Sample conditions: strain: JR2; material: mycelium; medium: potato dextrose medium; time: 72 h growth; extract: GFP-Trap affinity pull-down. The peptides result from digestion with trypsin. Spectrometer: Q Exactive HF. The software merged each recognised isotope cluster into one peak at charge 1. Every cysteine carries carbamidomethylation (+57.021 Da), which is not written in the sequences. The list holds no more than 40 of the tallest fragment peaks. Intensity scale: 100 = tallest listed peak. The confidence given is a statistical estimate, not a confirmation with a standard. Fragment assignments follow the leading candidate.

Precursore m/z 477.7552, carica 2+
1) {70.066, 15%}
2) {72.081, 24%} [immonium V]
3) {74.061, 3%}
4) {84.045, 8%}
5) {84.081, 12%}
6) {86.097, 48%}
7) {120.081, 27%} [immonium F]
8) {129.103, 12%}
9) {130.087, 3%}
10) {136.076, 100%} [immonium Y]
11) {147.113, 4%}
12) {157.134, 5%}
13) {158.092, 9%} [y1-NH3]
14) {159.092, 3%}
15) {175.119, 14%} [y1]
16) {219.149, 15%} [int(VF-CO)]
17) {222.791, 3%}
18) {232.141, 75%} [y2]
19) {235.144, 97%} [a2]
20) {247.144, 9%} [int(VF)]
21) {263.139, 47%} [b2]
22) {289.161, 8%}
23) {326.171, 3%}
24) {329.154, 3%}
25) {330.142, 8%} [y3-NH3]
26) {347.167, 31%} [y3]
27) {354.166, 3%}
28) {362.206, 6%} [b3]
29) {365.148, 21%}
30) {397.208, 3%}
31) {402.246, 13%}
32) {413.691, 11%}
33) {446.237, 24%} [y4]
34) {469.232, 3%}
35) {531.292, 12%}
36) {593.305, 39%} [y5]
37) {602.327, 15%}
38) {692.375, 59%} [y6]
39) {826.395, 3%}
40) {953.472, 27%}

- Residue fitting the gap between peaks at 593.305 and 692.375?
  They sit 99.070 apart, and that matches valine (V) (residue mass 99.068).

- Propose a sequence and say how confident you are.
  YVVFVN[Deamidated]GR [very strong]

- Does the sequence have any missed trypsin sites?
  There are none.